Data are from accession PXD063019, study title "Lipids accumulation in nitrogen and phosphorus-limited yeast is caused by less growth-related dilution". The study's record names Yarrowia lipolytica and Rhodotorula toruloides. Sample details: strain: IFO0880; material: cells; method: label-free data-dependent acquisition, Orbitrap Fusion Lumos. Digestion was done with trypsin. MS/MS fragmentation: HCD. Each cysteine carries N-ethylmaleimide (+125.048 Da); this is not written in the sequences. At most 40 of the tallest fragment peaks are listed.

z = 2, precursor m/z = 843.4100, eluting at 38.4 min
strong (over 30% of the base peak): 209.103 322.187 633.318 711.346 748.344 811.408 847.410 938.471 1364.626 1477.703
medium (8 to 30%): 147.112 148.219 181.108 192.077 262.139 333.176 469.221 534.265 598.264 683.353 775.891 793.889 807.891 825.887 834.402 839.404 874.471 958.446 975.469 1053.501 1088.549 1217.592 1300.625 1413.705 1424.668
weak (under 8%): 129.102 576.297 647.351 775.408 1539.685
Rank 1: AHLM(+15.99)EIQVN(+0.98)GGSVADK
Confidence: 0.99
PTMs: oxidation on M4 and deamidation on N9 | Elemental formula: C70H116N20O26S | Matched intensity: 92% | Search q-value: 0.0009 | Measured neutral mass: 1684.805 Da | Order not shown by the fragments: G11-V13
Assignments: 129.102 y1-H2O; 147.112 y1; 181.108 a2; 209.103 b2; 262.139 y2; 322.187 b3; 333.176 y3; 469.221 b4; 534.265 b5-CH4SO; 576.297 y6; 598.264 b5; 633.318 y7; 647.351 b6-CH4SO; 683.353 a6; 711.346 b6; 748.344 y8; 775.408 b7-CH4SO; 775.891 y15-CH4SO++; 807.891 y15++; 811.408 a7; 834.402 precursor-H2O++; 839.404 b7; 847.410 y9; 874.471 b8-CH4SO; 938.471 b8; 958.446 y10-NH3; 975.469 y10; 1053.501 b9; 1088.549 y11; 1217.592 y12; 1300.625 y13-CH4SO; 1364.626 y13; 1424.668 b14; 1477.703 y14